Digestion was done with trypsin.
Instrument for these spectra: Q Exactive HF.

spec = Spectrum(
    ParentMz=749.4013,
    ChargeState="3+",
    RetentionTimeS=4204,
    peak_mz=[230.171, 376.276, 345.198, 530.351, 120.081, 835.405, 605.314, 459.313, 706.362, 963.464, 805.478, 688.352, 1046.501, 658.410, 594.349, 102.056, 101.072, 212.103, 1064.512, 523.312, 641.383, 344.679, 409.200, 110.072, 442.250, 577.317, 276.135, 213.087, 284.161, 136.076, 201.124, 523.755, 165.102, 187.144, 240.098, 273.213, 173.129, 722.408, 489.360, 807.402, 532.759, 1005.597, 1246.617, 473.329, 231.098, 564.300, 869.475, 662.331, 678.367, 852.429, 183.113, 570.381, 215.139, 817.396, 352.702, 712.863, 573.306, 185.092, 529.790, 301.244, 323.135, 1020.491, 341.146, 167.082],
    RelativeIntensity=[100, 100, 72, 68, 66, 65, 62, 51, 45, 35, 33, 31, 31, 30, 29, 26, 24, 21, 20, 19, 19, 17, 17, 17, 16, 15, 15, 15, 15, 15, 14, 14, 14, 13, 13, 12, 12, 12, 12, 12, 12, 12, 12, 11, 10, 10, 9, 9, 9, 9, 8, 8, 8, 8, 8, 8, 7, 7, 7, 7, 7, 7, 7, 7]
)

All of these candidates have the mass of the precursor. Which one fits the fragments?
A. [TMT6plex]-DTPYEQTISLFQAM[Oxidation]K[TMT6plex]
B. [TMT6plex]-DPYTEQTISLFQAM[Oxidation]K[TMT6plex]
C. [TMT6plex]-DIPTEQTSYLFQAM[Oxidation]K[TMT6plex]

Option B, [TMT6plex]-DPYTEQTISLFQAM[Oxidation]K[TMT6plex].

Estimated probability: 0.99
Annotated peaks: imm Q (101.072); imm E (102.056); imm F (120.081); imm Y (136.076); int. IS-CO (173.129); int. IS-H2O (183.113); int. TI-CO (187.144); int. IS (201.124); int. TE-H2O (213.087); int. TI (215.139); tag ion (230.171); int. TE (231.098); int. FQ (276.135); b1+ (345.198); y1+ (376.276); b2+ (442.250); y2-CH4SO+ (459.313); y2+ (523.312); y3-CH4SO+ (530.351); a3+ (577.317); y3+ (594.349); b3+ (605.314); y4-CH4SO+ (658.410); a4+ (678.367); b4-H2O+ (688.352); b4+ (706.362); y4+ (722.408); y5-CH4SO+ (805.478); b5-H2O+ (817.396); b5+ (835.405); y5+ (869.475); b6+ (963.464); y7-CH4SO+ (1005.597); b7-H2O+ (1046.501); b7+ (1064.512); b9-H2O+ (1246.617)